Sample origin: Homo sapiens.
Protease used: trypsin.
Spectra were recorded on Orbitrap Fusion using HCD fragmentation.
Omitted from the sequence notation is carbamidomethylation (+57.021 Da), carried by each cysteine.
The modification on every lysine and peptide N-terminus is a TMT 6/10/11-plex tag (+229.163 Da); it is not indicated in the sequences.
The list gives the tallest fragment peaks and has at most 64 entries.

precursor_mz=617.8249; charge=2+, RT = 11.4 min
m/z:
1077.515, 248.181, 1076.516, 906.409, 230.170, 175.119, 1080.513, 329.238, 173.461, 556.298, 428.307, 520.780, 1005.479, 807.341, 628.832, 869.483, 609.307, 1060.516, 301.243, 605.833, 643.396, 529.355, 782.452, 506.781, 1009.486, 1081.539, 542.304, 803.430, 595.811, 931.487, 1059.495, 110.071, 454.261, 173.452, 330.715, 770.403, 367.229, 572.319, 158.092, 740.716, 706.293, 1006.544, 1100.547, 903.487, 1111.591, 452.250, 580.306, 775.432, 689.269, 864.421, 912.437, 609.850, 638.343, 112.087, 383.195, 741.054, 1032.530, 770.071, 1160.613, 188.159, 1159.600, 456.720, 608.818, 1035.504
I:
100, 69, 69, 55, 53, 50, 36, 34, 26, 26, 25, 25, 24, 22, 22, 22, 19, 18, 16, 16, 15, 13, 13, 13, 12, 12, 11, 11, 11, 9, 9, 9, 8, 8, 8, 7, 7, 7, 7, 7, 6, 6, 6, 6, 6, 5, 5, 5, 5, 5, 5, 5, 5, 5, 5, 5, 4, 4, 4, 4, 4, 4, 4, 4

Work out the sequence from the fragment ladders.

The precursor at m/z 617.8249, charge 2+, has a neutral mass of 1233.635 Da.

y series, C-terminal residue first, counted from water plus a proton (19.018):
y1 175.119: +156.101 = R
y? 706.293: +531.174 = residues not identified by this step
y? 807.341: +101.048 = T
y? 906.409: +99.068 = V
From the end of the y ladder to the whole peptide (MH+): 328.23 = V with the terminal +229.16

With a proton (1.007) as the starting point, the b ladder from the N-terminus reads:
b1 329.238: +328.231 = V with the terminal +229.16
b2 428.307: +99.069 = V
b3 529.355: +101.048 = T
b4 643.396: +114.041 = N
b5 803.430: +160.034 = C(+57.02)
b6 931.487: +128.057 = Q
Spacing between the final b ion and MH+ minus water: 285.14 = a gap that may be E + R, or V + W (this step gives no order)

Between the cleavages of b 931.487 and y 175.119, by the precursor mass: 129.04 = E

The matching sequence is VVTNCQER, which has a calculated mass of 1233.634 Da.

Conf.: confident
Peaks accounted for:
112.09  R-NH3 immonium
158.09  y1-NH3
175.12  y1
230.17  tag ion
301.24  a1
329.24  b1
428.31  b2
529.36  b3
608.82  prec-H2O 2+
609.31  prec-NH3 2+
643.40  b4
689.27  y5-NH3
706.29  y5
775.43  a5
803.43  b5
807.34  y6
903.49  a6
906.41  y7
931.49  b6